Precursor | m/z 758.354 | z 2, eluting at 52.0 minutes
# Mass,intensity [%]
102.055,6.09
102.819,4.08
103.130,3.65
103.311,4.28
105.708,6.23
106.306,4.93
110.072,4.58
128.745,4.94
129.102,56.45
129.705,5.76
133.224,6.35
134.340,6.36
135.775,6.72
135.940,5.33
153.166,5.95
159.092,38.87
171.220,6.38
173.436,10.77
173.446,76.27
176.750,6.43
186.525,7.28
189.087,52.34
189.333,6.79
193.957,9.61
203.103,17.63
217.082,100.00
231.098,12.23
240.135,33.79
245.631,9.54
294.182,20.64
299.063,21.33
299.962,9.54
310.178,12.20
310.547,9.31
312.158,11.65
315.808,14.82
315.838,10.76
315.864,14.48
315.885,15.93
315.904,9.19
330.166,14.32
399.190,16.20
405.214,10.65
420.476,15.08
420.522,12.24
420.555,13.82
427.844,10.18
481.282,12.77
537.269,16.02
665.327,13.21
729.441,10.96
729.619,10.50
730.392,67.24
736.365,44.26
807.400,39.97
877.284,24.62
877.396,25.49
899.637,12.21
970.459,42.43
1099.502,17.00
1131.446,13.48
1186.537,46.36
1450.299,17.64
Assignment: SELSEYAAQDQKF (confidence 0.99)
Modified residues: none
Monoisotopic mass: 1514.6889 Da
Share of listed intensity explained: 38%
Bond coverage: 9 of 12
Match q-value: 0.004
Species: Homo sapiens
Neutral mass: 1514.693 Da
Matched peaks: 102.06 (immonium E) | 189.09 (a2+) | 217.08 (b2+) | 294.18 (y2+) | 312.16 (b3-H2O+) | 330.17 (b3+) | 399.19 (b4-H2O+) | 405.21 (y3-NH3+) | 537.27 (y4+) | 665.33 (y5+) | 736.37 (y6+) | 807.40 (y7+) | 970.46 (y8+) | 1099.50 (y9+) | 1186.54 (y10+)

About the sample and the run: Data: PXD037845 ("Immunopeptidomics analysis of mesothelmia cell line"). The sample was obtained from Homo sapiens. The peptides went into the measurement without being digested by a protease. Instrument of acquisition: Orbitrap Fusion.